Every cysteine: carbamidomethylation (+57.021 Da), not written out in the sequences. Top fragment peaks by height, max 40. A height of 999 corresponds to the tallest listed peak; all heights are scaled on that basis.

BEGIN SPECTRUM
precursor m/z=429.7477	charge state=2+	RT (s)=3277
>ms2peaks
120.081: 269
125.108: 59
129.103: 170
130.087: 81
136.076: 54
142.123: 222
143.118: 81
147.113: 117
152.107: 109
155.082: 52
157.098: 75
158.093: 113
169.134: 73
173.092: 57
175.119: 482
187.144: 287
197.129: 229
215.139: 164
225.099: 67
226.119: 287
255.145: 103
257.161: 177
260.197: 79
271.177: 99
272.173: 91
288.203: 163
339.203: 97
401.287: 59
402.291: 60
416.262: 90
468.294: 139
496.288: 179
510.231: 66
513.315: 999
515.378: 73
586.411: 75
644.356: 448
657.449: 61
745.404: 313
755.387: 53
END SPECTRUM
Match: LTMPQLR
Reliability: 0.99
Residues whose order the peaks leave open: none
Ion assignments:
513.315	y4
175.119	y1
644.356	y5
745.404	y6
187.144	a2
226.119	int. PQ
197.129	b2-18
496.288	y4-17
257.161	y4^2
215.139	b2
288.203	y2
158.093	y1-17
271.177	y2-17
339.203	int. PQL
416.262	y3

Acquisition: Protease used: trypsin. Acquired on Q Exactive with HCD.